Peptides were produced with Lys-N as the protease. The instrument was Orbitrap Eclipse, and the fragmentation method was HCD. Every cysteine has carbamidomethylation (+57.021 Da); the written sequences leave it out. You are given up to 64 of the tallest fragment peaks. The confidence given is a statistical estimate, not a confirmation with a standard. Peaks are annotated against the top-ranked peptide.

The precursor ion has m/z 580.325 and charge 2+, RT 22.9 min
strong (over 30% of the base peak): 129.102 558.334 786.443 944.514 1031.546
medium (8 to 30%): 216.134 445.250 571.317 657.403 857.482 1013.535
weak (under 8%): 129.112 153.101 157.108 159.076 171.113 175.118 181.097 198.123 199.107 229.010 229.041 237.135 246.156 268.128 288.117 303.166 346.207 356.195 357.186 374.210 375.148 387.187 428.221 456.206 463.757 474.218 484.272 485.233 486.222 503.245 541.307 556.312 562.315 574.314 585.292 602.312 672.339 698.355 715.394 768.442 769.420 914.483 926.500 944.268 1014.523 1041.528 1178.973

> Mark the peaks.
y1 +R 175.118, y2 +A 246.156, y4 +AQ 445.250, y5 +I 558.334, y6 +V 657.403, y8 +AE 857.482, y9 +S 944.514, y10 +S 1031.546, b2 +KS 216.134, b3 +S 303.166, b5 +AE 503.245, b6 +V 602.312, b7 +I 715.394, y1-H2O 157.108, y3-NH3 357.186, y4-NH3 428.221, y5-NH3 541.307, y7-H2O 768.442, y9-H2O 926.500, y9-H2O(2+) 463.757, y10-H2O 1013.535, y10-NH3 1014.523, b2-H2O 198.123, b2-NH3 199.107, b4-H2O 356.195, b5-H2O 485.233, b5-NH3 486.222, b6-NH3 585.292, a6 574.314, parent-H2O(2+) 571.317, int SA 159.076, int SAE 288.117, int SSAE 375.148, int SAEV 387.187, immonium R 129.112

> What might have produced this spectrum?
KSSAEVIAQAR
ID confidence: secure, 99%
Alternative assignments: none found